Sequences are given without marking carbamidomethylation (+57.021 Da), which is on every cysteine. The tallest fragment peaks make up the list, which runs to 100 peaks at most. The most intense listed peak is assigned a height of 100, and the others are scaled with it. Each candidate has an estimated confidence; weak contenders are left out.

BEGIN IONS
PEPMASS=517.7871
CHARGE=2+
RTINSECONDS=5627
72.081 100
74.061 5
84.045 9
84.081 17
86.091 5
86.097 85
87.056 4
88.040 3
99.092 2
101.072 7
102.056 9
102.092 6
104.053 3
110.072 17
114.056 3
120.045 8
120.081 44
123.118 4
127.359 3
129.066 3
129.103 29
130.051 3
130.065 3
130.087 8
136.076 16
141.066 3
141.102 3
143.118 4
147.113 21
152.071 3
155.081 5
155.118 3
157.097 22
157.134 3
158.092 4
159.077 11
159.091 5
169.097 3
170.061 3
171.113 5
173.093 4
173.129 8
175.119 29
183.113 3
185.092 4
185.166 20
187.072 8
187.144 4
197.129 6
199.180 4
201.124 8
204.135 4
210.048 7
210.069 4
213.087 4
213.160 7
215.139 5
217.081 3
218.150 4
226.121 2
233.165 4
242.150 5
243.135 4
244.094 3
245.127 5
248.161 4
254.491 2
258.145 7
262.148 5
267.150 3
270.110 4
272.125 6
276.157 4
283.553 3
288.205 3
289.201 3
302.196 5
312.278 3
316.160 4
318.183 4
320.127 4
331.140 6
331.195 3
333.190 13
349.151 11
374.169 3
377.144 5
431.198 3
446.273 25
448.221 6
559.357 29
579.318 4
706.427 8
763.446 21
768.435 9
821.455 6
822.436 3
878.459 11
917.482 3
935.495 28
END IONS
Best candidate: VGDGFILASR 99%
Modifications: none; Elemental formula: C46H75N13O14; Theoretical neutral mass: 1033.5556 Da; Mass error: +3.9 ppm; Matched intensity: 53%; Taxon: Caenorhabditis elegans; Precursor neutral mass: 1033.560 Da
Explained peaks:
72.08	imm(V)
86.10	imm(L/I)
88.04	imm(D)
120.08	imm(F)
129.10	a2
141.07	AS-H2O internal
157.10	b2
158.09	y1-NH3
159.08	AS internal
175.12	y1
245.13	y2-NH3
262.15	y2
272.13	b3
316.16	y3-NH3
318.18	GFI internal
333.19	y3
377.14	GDGF internal
446.27	y4
559.36	y5
706.43	y6
763.45	y7
917.48	y9-H2O
935.50	y9

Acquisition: Species in the dataset: Caenorhabditis elegans and Homo sapiens. enzyme=trypsin. Fragmentation: HCD; instrument: Q Exactive HF.